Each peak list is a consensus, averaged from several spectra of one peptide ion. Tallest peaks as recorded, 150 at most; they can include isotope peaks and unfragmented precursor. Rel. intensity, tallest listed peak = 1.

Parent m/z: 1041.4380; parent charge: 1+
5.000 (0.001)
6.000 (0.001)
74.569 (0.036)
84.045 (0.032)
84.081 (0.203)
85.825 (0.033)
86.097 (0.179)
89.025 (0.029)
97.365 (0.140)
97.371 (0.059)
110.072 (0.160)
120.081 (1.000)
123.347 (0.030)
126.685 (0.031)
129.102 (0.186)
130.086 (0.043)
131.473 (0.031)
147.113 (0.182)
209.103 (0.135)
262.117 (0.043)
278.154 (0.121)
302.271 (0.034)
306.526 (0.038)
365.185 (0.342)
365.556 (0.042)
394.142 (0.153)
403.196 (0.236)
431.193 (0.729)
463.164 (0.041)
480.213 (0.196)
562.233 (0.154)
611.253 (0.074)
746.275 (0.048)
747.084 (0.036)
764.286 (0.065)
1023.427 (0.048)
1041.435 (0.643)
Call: Q(-17.03)TAFMDSMK (confident)
Modified residues: cyclisation to pyroglutamate on Q1; Formula: C44H68N10O15S2; Share of listed intensity explained: 79%; Bonds covered: 5 of 8; Order taken from the database: Q1-F4
Interpreted peaks: 84.05 a1 | 84.08 imm K-NH3 | 120.08 imm F | 129.10 y1-H2O | 147.11 y1 | 278.15 y2 | 365.19 y3 | 394.14 int(FMD) | 403.20 a4 | 431.19 b4 | 480.21 y4 | 562.23 b5 | 611.25 y5 | 746.28 b7-H2O | 764.29 b7 | 1023.43 prec-H2O | 1041.44 prec

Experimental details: The origin of the sample is Escherichia coli. Fragmentation was done with HCD.